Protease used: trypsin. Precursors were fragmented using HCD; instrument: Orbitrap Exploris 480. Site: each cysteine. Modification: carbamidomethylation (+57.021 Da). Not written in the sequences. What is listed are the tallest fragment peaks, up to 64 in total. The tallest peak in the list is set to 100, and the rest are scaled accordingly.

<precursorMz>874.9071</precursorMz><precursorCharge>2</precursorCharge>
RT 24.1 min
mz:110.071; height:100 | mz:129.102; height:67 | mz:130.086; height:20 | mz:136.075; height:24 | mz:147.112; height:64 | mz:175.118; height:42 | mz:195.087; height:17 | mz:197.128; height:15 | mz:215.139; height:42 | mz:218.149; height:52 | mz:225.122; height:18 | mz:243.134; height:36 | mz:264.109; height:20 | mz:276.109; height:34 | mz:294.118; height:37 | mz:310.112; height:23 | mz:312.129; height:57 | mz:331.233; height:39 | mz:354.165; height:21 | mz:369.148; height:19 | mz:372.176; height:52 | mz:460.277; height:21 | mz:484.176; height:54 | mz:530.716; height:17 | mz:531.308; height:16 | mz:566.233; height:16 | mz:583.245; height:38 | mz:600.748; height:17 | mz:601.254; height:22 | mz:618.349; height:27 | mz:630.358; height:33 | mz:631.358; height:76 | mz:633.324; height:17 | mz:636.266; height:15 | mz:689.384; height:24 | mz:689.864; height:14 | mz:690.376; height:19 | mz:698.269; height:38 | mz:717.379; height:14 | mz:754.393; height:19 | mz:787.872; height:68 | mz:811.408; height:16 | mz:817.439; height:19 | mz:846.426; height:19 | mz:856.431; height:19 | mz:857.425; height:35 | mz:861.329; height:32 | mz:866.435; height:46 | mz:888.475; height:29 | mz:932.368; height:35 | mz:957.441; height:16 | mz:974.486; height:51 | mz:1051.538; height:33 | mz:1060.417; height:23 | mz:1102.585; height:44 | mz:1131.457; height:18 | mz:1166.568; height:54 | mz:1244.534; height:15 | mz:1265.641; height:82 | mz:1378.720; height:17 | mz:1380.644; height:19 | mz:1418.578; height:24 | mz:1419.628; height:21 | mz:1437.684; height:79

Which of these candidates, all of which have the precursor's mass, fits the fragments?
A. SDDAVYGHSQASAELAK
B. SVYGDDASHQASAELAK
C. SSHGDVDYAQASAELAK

SSHGDVDYAQASAELAK, labeled C.

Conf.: 99%
Peak identities: 110.071 = imm. H, 129.102 = y1-H2O, 130.086 = y1-NH3, 136.075 = imm. Y, 147.112 = y1, 195.087 = int HG, 218.149 = y2, 294.118 = b3-H2O, 310.112 = int HGD, 312.129 = b3, 331.233 = y3, 369.148 = b4, 460.277 = y4, 484.176 = b5, 530.716 = b10++, 531.308 = y5, 566.233 = b11++, 583.245 = b6, 600.748 = b12-H2O++, 601.254 = b12-H2O++ isotope, 618.349 = y6, 633.324 = y12++, 636.266 = b13-H2O++, 689.384 = y7, 698.269 = b7, 787.872 = y15++, 817.439 = y8, 861.329 = b8, 888.475 = y9, 932.368 = b9, 1051.538 = y10, 1060.417 = b10, 1131.457 = b11, 1166.568 = y11, 1265.641 = y12, 1380.644 = y13, 1418.578 = b14, 1437.684 = y14
Likely also present: EIEIYKQELRDEGK (2+, m/z 875.45): 243.134 = b2, 372.176 = b3, 846.426 = y7, 974.486 = y8, 1102.585 = y9, 1378.720 = y11